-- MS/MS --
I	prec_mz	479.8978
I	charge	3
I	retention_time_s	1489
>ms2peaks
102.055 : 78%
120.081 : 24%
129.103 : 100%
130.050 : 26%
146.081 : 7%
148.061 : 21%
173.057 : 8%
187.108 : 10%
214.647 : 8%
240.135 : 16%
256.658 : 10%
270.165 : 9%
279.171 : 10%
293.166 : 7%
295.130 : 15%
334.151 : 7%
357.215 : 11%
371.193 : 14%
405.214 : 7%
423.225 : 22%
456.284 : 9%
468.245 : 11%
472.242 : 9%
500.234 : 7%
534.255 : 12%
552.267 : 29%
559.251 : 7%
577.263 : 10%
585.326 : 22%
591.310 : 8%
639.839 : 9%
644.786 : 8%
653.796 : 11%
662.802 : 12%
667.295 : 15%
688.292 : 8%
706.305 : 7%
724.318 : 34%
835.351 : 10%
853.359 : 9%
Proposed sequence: LKDVEEGDEKFE
Match confidence: 99%
Other contenders: none
Mass error: +3.1 ppm; Intensity explained: 62%; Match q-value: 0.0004; Precursor neutral mass: 1436.672 Da; Order taken from the database: K2-D3
Ions assigned: 102.055 = E immonium | 120.081 = F immonium | 130.050 = y1-H2O | 148.061 = y1 | 173.057 = int. GD | 293.166 = b5^2 | 295.130 = y2 | 334.151 = y5^2 | 357.215 = b3 | 405.214 = y3-H2O | 423.225 = y3 | 456.284 = b4 | 472.242 = int. KDVE | 534.255 = y4-H2O | 552.267 = y4 | 585.326 = b5 | 653.796 = y11-H2O^2 | 662.802 = y11^2 | 667.295 = y5 | 706.305 = y6-H2O | 724.318 = y6 | 835.351 = y7-H2O | 853.359 = y7

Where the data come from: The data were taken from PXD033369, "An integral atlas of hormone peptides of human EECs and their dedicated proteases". Species: Homo sapiens. The sample: genotype: wild type. No protease digestion was performed before the peptides were measured. Source instrument: Orbitrap Exploris 480.